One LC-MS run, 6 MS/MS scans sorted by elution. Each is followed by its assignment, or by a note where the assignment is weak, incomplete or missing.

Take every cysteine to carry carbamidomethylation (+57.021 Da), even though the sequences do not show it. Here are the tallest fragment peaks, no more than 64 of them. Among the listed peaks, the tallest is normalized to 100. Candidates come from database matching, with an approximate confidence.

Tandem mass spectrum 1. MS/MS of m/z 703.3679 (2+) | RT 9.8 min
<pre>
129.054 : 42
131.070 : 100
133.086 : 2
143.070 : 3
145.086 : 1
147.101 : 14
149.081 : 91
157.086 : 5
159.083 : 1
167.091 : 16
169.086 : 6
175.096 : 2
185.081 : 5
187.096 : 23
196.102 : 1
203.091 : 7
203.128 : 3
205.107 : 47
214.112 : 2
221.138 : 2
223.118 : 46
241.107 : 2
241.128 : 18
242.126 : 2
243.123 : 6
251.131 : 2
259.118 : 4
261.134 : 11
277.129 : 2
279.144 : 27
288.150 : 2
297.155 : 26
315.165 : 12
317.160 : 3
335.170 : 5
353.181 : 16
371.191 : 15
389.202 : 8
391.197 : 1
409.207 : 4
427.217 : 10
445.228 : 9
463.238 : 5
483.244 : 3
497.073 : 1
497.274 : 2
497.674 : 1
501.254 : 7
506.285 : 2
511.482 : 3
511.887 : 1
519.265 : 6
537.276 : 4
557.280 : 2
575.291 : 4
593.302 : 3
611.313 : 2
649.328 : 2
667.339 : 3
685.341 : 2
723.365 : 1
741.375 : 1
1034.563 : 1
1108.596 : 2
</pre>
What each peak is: none
Leading candidate: none found

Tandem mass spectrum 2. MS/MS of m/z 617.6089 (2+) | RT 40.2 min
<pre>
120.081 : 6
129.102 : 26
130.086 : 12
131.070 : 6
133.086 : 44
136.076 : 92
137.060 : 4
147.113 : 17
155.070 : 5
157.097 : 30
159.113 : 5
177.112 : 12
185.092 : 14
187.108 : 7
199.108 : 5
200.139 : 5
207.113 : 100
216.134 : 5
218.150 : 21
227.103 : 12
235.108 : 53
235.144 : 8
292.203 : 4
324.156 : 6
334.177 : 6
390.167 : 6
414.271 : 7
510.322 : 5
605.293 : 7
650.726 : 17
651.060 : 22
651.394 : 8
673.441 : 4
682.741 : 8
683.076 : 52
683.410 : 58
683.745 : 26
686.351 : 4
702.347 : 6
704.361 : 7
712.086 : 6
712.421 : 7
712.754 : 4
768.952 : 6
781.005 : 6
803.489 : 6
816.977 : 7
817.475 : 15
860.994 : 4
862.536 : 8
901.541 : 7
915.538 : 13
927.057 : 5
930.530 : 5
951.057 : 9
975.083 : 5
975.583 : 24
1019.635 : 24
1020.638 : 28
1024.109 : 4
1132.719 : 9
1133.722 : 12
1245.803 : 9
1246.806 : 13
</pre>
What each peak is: none
Leading candidate: unknown
Several fragments fit a peptide of similar m/z: AYVSPPEYSKVILPIRPAAPVAK (4+, m/z 617.36): 147.113 (y1) | 218.150 (y2) | 235.108 (b2) | 334.177 (b3) | 414.271 (y4) | 1019.635 (y10) | 1132.719 (y11) | 1245.803 (y12)

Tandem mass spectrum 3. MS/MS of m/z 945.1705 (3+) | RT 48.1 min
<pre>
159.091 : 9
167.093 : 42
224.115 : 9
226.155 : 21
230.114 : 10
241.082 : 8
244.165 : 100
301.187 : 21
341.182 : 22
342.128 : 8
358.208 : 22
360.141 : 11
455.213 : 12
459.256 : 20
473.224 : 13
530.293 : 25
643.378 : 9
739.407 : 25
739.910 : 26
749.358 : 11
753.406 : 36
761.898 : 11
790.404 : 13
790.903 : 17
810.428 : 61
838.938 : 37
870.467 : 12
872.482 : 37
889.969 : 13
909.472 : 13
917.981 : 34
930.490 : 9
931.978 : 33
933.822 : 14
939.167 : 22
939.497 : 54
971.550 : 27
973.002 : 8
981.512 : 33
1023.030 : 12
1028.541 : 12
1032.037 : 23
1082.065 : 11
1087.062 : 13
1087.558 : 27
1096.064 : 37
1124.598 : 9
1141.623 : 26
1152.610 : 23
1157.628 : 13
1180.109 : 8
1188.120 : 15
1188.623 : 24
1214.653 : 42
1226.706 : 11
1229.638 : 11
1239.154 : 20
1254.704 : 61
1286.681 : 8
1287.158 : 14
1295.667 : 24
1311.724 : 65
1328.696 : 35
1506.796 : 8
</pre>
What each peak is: 244.165 (y2) | 939.497 (prec-NH3+++) | 1096.064 (b21++) | 1087.558 (b21-NH3++) | 530.293 (y5) | 1295.667 (b25++) | 1188.623 (b23++ isotope) | 1152.610 (b22++) | 358.208 (y3) | 939.167 (prec-H2O+++) | 341.182 (y3-NH3) | 226.155 (y2-H2O) | 459.256 (y4) | 1188.120 (b23++) | 1287.158 (b25-NH3++) | 1087.062 (b21-H2O++) | 1229.638 (b24-H2O++) | 643.378 (y6)
Leading candidate: SFDAQVQVSEGLYRIGGGVNLLATNPK (0.60)

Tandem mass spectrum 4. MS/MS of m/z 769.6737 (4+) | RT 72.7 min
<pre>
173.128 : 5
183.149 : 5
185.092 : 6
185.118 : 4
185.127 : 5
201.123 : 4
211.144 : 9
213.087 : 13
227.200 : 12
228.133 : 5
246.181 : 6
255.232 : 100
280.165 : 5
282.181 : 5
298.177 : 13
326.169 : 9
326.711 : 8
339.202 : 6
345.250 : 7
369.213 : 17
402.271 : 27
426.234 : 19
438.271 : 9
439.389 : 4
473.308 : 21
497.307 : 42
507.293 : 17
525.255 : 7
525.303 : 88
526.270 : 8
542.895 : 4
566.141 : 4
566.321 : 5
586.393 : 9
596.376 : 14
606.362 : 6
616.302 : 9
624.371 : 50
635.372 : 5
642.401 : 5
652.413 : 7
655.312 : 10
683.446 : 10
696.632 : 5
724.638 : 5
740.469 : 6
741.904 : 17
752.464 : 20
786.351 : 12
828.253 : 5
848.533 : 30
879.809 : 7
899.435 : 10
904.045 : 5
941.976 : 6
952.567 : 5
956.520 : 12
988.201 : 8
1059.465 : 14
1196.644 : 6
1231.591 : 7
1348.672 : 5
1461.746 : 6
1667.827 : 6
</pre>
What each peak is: 1059.465 (y8) | 298.177 (a3) | 786.351 (y6) | 899.435 (y7) | 655.312 (y5) | 211.144 (b2) | 326.169 (b3) | 988.201 (y25+++) | 526.270 (y4) | 879.809 (y22+++) | 183.149 (a2) | 952.567 (b17++)
Leading candidate: IPDLAAQEVKLRQKISLLCLMEMTFK (0.90)
Formula: C137H235N35O38S3; Error: -1.2 ppm; Explained intensity: 13%; Cleavages seen: 10 of 25

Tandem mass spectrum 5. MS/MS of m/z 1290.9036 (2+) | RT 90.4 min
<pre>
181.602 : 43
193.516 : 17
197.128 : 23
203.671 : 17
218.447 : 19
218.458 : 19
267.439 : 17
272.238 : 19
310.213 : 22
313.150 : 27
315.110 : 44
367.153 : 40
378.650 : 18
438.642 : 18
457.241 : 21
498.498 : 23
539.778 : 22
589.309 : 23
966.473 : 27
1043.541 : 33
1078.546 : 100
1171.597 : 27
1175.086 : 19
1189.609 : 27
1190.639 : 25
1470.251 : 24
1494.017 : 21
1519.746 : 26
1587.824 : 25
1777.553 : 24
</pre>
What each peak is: none
Leading candidate: unassigned

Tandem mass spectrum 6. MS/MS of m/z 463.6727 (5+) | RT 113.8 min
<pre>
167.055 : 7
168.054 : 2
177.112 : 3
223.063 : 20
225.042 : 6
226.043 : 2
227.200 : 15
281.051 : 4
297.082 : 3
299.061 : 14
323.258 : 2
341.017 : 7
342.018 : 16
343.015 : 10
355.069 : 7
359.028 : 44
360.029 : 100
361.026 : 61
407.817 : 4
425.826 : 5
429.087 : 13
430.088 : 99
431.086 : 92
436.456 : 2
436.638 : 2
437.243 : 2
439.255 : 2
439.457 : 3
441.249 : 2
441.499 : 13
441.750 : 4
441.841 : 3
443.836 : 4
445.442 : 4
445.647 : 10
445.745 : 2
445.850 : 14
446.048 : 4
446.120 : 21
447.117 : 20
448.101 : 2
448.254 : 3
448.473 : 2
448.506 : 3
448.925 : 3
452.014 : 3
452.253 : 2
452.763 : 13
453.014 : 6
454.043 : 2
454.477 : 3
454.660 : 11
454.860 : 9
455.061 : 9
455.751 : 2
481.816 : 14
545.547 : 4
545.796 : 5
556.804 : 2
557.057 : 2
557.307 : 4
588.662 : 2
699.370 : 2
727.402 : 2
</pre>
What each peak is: none
Leading candidate: none found

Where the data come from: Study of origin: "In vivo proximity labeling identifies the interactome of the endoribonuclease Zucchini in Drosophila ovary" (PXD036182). The sample derives from Drosophila melanogaster. The sample: material: ovary; extract: streptavidin-enriched biotinylated peptides. The digest was prepared with trypsin. Fragmentation: HCD; instrument: Orbitrap Eclipse.